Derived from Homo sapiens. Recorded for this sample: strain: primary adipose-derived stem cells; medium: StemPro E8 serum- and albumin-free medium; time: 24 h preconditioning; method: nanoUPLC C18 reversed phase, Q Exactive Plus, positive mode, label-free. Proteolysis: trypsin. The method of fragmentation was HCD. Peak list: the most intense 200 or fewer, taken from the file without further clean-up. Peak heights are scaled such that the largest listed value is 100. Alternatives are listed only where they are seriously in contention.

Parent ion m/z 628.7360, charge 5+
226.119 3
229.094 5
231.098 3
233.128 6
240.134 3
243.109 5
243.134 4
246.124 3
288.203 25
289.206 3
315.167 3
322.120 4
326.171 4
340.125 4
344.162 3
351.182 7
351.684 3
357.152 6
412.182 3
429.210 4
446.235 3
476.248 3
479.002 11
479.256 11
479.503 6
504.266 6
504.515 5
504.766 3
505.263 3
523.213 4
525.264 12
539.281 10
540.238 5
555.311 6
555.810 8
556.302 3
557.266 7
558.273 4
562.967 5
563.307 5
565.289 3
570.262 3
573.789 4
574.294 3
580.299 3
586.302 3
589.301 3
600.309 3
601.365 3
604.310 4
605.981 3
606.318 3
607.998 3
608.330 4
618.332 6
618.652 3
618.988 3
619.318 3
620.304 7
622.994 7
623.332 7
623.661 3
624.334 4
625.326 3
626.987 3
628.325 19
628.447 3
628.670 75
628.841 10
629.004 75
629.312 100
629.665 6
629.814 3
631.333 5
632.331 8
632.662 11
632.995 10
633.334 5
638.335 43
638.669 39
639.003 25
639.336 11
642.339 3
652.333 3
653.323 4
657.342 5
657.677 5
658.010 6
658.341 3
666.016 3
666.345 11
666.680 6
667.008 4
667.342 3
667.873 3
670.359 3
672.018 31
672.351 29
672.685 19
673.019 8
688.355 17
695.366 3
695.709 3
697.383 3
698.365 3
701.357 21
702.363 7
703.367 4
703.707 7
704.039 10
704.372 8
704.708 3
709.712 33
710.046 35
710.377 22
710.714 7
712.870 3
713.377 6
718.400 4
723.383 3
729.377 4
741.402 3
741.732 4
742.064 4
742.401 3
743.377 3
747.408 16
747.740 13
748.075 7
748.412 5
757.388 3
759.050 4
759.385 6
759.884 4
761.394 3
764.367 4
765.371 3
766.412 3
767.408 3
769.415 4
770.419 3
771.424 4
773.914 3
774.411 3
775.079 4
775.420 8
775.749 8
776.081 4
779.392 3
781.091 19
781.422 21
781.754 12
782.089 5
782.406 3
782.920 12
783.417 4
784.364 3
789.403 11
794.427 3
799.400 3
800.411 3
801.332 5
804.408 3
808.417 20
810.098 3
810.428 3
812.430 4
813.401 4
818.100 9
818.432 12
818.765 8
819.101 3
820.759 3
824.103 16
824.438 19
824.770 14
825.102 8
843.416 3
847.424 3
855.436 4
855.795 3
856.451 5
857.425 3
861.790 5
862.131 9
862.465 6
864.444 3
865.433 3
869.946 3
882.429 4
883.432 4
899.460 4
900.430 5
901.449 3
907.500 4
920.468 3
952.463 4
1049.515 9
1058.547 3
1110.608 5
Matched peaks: 288.203 (y2) | 326.171 (y7 3+) | 562.967 (y14 3+) | 605.981 (y15 3+) | 638.335 (y16 3+) | 672.018 (y17 3+) | 709.712 (y18 3+) | 747.408 (y19 3+) | 781.091 (y20 3+) | 824.103 (y21 3+) | 861.790 (y22 3+) | 315.167 (b3) | 429.210 (b4) | 557.266 (b5) | 670.359 (b6) | 799.400 (b7) | 900.430 (b8) | 666.016 (b18 3+) | 698.365 (b19 3+) | 701.357 (y5-H2O) | 351.182 (y5-H2O 2+) | 899.460 (y15-H2O 2+) | 412.182 (b4-NH3) | 540.238 (b5-NH3) | 652.333 (b6-H2O) | 653.323 (b6-NH3) | 882.429 (b8-H2O) | 625.326 (precursor-NH3 5+) | 357.152 (int. NNQ) | 289.206 (y2 isotope) | 351.684 (y5-H2O 2+ isotope) | 558.273 (b5 isotope) | 606.318 (y15 3+ isotope) | 638.669 (y16 3+ isotope) | 639.003 (y16 3+ 2nd isotope) | 639.336 (y16 3+ 3rd isotope) | 672.351 (y17 3+ isotope) | 672.685 (y17 3+ 2nd isotope) | 673.019 (y17 3+ 3rd isotope) | 702.363 (y5-H2O isotope) | 703.367 (y5-H2O 2nd isotope) | 710.046 (y18 3+ isotope) | 710.377 (y18 3+ 2nd isotope) | 710.714 (y18 3+ 3rd isotope) | 747.740 (y19 3+ isotope) | 748.075 (y19 3+ 2nd isotope) | 748.412 (y19 3+ 3rd isotope) | 781.422 (y20 3+ isotope) | 781.754 (y20 3+ 2nd isotope) | 782.089 (y20 3+ 3rd isotope) | 800.411 (b7 isotope) | 824.438 (y21 3+ isotope) | 824.770 (y21 3+ 2nd isotope) | 825.102 (y21 3+ 3rd isotope) | 862.131 (y22 3+ isotope) | 862.465 (y22 3+ 2nd isotope) | 883.432 (b8-H2O isotope)
Call: SLNNQIETLLTPEGSRKNPARTC[Carbamidomethyl]RDLR (0.90)
Elemental formula: C129H223N45O44S | Calculated monoisotopic mass: 3138.6316 Da | Precursor mass error: +3.8 ppm | Matched intensity: 40% | Cleavages seen: 15 of 26 | From protein: Collagen alpha-2(I) chain (COL1A2, P08123) | Organism: Homo sapiens | Measured neutral mass: 3138.644 Da